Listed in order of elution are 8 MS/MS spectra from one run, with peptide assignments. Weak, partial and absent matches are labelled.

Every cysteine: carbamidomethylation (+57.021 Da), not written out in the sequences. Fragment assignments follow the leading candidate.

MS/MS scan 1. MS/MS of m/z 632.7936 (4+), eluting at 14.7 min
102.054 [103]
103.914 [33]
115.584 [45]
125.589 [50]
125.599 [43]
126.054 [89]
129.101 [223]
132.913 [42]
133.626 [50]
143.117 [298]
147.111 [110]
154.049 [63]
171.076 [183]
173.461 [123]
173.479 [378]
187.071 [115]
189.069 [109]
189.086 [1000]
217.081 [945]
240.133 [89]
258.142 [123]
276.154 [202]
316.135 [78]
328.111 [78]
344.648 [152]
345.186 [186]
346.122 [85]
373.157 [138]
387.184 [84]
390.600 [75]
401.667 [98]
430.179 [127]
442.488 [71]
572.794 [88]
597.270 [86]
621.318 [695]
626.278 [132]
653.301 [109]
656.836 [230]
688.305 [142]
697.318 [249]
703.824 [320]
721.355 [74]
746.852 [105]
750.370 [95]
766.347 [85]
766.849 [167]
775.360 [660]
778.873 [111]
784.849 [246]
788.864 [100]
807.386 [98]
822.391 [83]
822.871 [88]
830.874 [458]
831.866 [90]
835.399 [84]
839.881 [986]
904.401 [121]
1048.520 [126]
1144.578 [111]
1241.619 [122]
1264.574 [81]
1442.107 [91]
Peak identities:
y1: 147.11
y10: 1144.58
y10²⁺: 572.79
y11: 1241.62
y11²⁺: 621.32
y12²⁺: 656.84
y13²⁺: 721.36
y17²⁺: 835.40
y1-H2O: 129.10
prec²⁺: 1264.57
imm(E): 102.05
Ranking: {"QETTGGGGGGGGGGGEAPPAGEEEEKKK": "weak, 60%"}

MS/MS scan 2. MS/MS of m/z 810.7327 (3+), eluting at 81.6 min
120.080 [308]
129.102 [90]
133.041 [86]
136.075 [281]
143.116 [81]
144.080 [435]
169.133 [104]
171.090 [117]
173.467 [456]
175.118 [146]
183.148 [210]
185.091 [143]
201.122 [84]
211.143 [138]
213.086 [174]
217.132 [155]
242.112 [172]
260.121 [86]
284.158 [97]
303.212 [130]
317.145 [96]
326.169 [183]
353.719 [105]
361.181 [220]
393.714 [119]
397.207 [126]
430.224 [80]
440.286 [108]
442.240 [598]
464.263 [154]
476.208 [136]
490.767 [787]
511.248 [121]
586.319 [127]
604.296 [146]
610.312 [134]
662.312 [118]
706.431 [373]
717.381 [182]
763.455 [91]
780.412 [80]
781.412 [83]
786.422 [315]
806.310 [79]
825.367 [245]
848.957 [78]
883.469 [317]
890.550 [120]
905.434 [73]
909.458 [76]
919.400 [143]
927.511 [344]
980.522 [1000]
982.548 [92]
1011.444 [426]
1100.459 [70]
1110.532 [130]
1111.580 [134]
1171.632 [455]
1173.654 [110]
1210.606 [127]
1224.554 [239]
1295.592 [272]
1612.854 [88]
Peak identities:
y1: 175.12
y8: 786.42
y8²⁺: 393.71
y9: 883.47
y9²⁺: 442.24
y10: 980.52
y10²⁺: 490.77
y12: 1210.61
b8: 806.31
b9: 919.40
imm(F): 120.08
imm(C(cam)): 133.04
Ranking: {"FSCEPAGGLTSLTEPPPGPGFGVR": "strong, 90%"}
PTMs: only the fixed ones
Protein: NADH dehydrogenase [ubiquinone] flavoprotein 2, mitochondrial (H4Q32_004584, A0ABQ8MZE7)
Residues: 176-199

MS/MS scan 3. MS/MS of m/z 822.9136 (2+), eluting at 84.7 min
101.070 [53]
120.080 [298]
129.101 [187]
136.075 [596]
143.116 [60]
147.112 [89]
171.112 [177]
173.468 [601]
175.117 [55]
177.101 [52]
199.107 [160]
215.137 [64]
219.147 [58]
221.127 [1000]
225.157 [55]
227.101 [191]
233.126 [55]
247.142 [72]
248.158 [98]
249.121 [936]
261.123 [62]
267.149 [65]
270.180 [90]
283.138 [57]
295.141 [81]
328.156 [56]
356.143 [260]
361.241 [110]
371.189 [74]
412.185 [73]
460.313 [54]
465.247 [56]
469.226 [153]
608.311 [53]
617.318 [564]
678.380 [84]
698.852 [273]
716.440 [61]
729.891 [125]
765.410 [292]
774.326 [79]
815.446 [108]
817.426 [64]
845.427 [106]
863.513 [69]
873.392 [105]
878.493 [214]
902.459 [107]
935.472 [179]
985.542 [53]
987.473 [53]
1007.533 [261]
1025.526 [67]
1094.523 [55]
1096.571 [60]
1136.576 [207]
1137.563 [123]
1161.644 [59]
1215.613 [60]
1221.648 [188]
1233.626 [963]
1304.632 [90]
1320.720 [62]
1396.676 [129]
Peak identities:
y1: 147.11
y2: 248.16
y3: 361.24
y4: 460.31
y6: 678.38
y7: 765.41
y8: 878.49
y9: 1007.53
y10: 1136.58
y11: 1233.63
y11²⁺: 617.32
y12²⁺: 698.85
b2: 249.12
b3: 412.19
y1-H2O: 129.10
y11-H2O: 1215.61
y11-H2O²⁺: 608.31
a2: 221.13
int(PE-CO): 199.11
int(LT): 215.14
int(PE): 227.10
int(YP-CO): 233.13
int(YP): 261.12
int(PEE): 356.14
int(PEEI): 469.23
imm(F): 120.08
imm(Y): 136.08
Ranking: {"TFYPEEISSMVLTK": "very strong, 99%"}
PTMs: none

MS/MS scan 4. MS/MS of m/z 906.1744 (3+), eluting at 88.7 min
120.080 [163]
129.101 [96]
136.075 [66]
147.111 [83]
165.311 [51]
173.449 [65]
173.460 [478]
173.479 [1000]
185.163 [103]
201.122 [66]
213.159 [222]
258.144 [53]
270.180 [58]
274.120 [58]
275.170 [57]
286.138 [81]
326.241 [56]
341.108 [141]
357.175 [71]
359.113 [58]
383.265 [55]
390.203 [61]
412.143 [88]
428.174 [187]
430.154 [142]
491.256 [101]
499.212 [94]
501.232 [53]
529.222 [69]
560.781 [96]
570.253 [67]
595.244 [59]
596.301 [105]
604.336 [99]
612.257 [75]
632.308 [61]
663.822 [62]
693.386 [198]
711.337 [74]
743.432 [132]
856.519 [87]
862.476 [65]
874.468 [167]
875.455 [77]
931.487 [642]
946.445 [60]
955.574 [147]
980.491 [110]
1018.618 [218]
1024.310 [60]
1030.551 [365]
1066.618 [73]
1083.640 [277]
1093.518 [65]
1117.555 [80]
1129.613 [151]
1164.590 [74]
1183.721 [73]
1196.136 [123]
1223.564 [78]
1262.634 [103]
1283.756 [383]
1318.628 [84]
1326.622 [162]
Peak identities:
y3: 390.20
y4: 491.26
y5: 604.34
y8: 874.47
y9: 931.49
y10: 1030.55
y11: 1129.61
y24²⁺: 1196.14
b2: 213.16
b3: 326.24
b10: 1018.62
a2: 185.16
int(GSI): 258.14
int(AVV): 270.18
int(DAAV): 357.18
int(PSQD): 428.17
int(PSQDA): 499.21
Ranking: {"VIIPPGSILQPSQDAAVVGGNVLTSQR": "strong, 90%"}
PTMs: none
Apparently also in the isolation window: ENDAVTVQVLNQLIQK, charge 2, m/z 906.50; its peaks: y1 147.11, y2 275.17, b4 430.15, b5 529.22, y6 743.43, y7 856.52, y9 1083.64, y11 1283.76

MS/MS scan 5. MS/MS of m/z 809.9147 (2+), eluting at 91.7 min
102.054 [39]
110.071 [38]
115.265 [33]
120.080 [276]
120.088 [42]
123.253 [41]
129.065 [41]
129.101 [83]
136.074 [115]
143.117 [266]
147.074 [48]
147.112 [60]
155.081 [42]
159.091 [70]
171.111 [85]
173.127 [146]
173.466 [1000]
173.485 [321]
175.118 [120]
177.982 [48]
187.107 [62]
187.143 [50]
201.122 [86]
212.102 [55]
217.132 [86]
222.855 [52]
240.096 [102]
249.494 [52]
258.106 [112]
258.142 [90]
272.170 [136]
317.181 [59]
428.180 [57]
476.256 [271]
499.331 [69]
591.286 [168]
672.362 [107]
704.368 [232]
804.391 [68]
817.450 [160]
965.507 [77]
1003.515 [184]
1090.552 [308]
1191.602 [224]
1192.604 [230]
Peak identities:
y1: 175.12
y2: 272.17
y4: 476.26
y5: 591.29
y6: 704.37
y7: 817.45
y9: 1090.55
y10: 1191.60
b2: 171.11
a2: 143.12
imm(E): 102.05
imm(F): 120.08
imm(W): 159.09
y10 13C: 1192.60
Ranking: {"GIEQTSWLLDGFPR": "very strong, 99%"}
PTMs: none
Protein: GTP:AMP phosphotransferase AK3, mitochondrial (AK3, A0ABQ8MBJ5)
Residues: 80-93

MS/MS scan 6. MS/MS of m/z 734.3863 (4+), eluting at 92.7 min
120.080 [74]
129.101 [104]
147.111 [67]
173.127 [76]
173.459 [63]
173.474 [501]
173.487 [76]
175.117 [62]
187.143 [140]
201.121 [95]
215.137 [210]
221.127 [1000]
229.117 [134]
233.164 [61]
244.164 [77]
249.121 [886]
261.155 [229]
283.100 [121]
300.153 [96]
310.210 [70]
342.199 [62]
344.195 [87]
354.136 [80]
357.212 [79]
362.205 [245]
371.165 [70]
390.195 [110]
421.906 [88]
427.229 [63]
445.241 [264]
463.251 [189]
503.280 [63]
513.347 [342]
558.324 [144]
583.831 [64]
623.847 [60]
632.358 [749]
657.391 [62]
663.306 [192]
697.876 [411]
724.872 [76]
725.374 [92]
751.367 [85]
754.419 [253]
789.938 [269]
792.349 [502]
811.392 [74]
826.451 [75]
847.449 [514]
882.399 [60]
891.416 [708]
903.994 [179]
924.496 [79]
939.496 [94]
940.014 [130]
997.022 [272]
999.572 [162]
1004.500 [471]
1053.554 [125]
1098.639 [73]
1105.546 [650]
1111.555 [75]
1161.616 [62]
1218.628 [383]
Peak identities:
y1: 175.12
y4: 513.35
y10²⁺: 583.83
y11²⁺: 632.36
y11³⁺: 421.91
y12²⁺: 697.88
y13²⁺: 754.42
y13³⁺: 503.28
y14²⁺: 789.94
y15²⁺: 847.45
y16²⁺: 903.99
y18²⁺: 997.02
y19²⁺: 1053.55
y11-NH3²⁺: 623.85
b3-H2O: 283.10
b4-H2O: 354.14
b9-H2O: 811.39
int(LDA): 300.15
int(LLD): 342.20
Ranking: {"EGNASGVTLLDALDAIMPPSRPTDKPLR": "strong, 90%"}
PTMs: none
Protein: Elongation factor 1-alpha (ROHU_020751, A0A498N372)
Residues: 220-247
Apparently also in the isolation window: TFLTLVECLENK, charge 2, m/z 733.88; its peaks: y1 147.11, b2 249.12, y2 261.16, b3 362.21, y3 390.20, b4 463.25, y5 663.31, y6 792.35, y7 891.42, y8 1004.50, y9 1105.55, y10 1218.63

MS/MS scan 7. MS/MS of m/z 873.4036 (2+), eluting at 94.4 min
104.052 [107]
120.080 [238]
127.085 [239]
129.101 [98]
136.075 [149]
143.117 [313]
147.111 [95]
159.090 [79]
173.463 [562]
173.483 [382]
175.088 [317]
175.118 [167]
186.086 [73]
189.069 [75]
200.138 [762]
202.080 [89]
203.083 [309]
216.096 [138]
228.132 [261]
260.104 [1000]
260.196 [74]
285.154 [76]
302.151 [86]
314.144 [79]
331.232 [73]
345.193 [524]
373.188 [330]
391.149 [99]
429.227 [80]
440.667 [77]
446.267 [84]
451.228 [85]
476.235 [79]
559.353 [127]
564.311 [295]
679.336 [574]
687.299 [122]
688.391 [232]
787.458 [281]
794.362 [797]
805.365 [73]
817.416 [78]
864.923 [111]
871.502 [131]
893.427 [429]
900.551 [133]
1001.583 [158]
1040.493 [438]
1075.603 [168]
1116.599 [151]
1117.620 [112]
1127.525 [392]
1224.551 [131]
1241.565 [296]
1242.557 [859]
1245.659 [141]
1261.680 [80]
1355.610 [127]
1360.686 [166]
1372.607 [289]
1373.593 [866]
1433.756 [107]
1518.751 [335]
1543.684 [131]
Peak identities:
y1: 175.12
y3: 451.23
y4: 564.31
y5: 679.34
b2: 203.08
b3: 260.10
a2: 175.09
imm(M): 104.05
imm(F): 120.08
Ranking: {"AMGVM(+15.99)NSFVNDIFER": "strong, 90%"}
PTMs: oxidation on M5
Protein: Histone H2B-like protein (ROHU_012260, A0A498MJR7)
Residues: 57-71

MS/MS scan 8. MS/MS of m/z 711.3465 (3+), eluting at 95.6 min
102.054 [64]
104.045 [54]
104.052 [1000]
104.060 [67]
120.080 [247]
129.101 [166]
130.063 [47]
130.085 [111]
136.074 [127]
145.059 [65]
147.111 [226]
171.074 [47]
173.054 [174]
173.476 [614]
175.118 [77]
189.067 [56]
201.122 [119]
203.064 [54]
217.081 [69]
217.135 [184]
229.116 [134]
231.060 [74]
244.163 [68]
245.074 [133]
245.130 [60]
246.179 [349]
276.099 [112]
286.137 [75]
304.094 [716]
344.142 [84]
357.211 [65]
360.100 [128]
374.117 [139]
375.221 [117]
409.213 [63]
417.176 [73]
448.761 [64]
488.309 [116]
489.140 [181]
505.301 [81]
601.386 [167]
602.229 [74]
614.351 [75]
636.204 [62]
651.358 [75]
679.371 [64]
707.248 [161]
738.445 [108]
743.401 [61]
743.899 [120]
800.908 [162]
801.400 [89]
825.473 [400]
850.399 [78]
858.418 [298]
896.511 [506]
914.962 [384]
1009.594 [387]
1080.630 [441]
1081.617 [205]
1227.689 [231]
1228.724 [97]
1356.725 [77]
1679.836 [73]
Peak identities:
y1: 147.11
y2: 246.18
y3: 375.22
y4: 488.31
y5: 601.39
y6: 738.45
y7: 825.47
y8: 896.51
y8²⁺: 448.76
y9: 1009.59
y9²⁺: 505.30
y10: 1080.63
y11: 1227.69
y11²⁺: 614.35
y13²⁺: 743.40
y14²⁺: 800.91
y15²⁺: 858.42
y16²⁺: 914.96
b2: 173.05
b3: 304.09
b4: 417.18
y1-H2O: 129.10
y1-NH3: 130.09
y3-H2O: 357.21
a2: 145.06
a3: 276.10
int(GM): 189.07
int(LD-CO): 201.12
int(DD-CO): 203.06
int(DE-CO): 217.08
int(ML-CO): 217.14
int(LD): 229.12
int(DD): 231.06
int(DE): 245.07
int(ML): 245.13
int(LDD): 344.14
int(DDE): 360.10
int(DEE): 374.12
int(LASH): 409.21
int(DDEE): 489.14
imm(E): 102.05
imm(M): 104.05
imm(F): 120.08
Ranking: {"DGMLDDEEFALASHLIEVK": "very strong, 99%"}
PTMs: none

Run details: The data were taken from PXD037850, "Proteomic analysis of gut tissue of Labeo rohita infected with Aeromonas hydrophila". organism=Labeo rohita. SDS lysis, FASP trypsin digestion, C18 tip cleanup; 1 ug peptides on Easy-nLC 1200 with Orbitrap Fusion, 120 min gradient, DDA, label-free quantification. Conditions of this sample: material: intestine tissue; treatment: vehicle (PBS injection); time: 48 hours post infection. Digestion enzyme: trypsin. The fragmentation method was HCD, and the measurements were made on Orbitrap Fusion.